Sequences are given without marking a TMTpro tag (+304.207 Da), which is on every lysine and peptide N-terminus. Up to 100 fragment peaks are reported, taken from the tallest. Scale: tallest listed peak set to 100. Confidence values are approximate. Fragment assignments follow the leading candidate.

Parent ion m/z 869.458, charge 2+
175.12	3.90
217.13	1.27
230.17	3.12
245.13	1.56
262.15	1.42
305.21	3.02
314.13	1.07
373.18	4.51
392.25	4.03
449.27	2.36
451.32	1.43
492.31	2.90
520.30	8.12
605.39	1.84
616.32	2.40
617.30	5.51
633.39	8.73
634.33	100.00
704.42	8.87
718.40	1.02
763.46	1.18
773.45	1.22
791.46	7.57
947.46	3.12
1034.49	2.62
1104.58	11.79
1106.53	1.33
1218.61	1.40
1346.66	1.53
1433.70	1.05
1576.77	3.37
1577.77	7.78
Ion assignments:
- y1+, 175.12
- y2+, 262.15
- y5+, 634.33
- y8+, 947.46
- y9+, 1034.49
- y11+, 1218.61
- y13+, 1346.66
- b1+, 392.25
- b2+, 449.27
- b3+, 520.30
- b4+, 633.39
- b5+, 704.42
- b6+, 791.46
- b9+, 1104.58
- y2-NH3+, 245.13
- y3-NH3+, 373.18
- y5-H2O+, 616.32
- y5-NH3+, 617.30
- b6-H2O+, 773.45
- a3+, 492.31
- a4+, 605.39
- a6+, 763.46
- internal-PTD, 314.13
- cleaved tag, 305.21
ID: SGALASPTDPFQSR
Chance of being right: 99%
Modified residues: only the fixed ones
Formula: C69[13C]7H121N19[15N]2O25
Share of listed intensity explained: 90%
Cleavages seen: 9 of 13
Protein's organism: Mus musculus
Precursor neutral mass: 1736.901 Da
Residues the ladder does not order: P7-D9, P10-Q12

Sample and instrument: The sample is from Mus musculus. Recorded for this sample: strain: C57BL/6J; genotype: wild type; mixed in run: ages 6, 15, 24 and 30 months. Digestion enzyme: trypsin. Which instrument? Orbitrap Fusion Lumos.